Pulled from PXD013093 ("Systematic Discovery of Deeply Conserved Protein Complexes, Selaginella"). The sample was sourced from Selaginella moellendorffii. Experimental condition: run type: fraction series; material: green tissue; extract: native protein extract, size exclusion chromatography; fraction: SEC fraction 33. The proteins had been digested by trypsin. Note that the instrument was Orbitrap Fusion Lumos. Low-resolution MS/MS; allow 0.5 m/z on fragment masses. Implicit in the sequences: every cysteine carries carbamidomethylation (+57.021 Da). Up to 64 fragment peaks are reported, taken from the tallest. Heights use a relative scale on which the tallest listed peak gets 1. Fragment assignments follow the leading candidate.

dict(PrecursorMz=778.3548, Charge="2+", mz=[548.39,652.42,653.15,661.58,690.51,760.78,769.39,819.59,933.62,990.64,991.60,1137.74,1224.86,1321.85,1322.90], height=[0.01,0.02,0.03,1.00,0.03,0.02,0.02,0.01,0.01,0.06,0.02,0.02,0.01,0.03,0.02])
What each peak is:
690.51 y6
819.59 y7 +E
933.62 y8 +N
990.64 y9 +G
1137.74 y10 +F
1321.85 y12 +PS
661.58 y12(2+)
652.42 y12-H2O(2+)
548.39 b5-H2O
769.39 precursor-H2O(2+)
991.60 y9+i
1322.90 y12+i
Peptide call: SFPSFGNEGSLEER [confident, 99%]
Mods: none | Chemical formula: C67H98N18O25 | Calculated monoisotopic mass: 1554.6951 Da | Intensity explained: 95% | Bond coverage: 6 of 13 | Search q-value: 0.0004 | Measured neutral mass: 1554.695 Da